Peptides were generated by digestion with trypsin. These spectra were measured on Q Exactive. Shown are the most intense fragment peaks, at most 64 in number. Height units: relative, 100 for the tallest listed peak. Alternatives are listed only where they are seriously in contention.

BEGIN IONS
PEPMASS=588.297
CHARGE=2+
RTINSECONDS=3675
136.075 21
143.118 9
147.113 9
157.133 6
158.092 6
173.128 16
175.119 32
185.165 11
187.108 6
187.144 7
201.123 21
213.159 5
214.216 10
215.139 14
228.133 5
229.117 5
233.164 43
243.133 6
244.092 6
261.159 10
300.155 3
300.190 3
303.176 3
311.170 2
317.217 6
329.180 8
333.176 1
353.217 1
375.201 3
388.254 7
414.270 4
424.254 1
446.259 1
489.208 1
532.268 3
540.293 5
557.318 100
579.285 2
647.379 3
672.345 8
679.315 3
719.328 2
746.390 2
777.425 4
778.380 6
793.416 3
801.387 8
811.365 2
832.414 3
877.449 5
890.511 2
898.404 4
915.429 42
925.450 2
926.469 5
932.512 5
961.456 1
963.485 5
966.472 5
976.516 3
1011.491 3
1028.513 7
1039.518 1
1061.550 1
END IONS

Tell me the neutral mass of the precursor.
(m/z − 1.00728) × 2 = 1174.579 Da.

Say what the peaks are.
y1 = 175.119, y4 = 557.318, y5 = 672.345, y6 = 801.387, y7 = 915.429, y8 = 1028.513, b2 = 261.159, b3 = 375.201, y1-NH3 = 158.092, y4-NH3 = 540.293, y7-NH3 = 898.404, y8-NH3 = 1011.491, a2 = 233.164, precursor-H2O++ = 579.285, LN internal = 228.133, NE internal = 244.092

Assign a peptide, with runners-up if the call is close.
FLNEDPWVR
Certainty: 0.99

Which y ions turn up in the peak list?
y1, y4, y5, y6, y7 and y8.

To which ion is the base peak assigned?
m/z 557.318 is identified as y4, representing the last 4 residues (PWVR), charge 1+.

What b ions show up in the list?
b2 and b3.

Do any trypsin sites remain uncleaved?
It has none.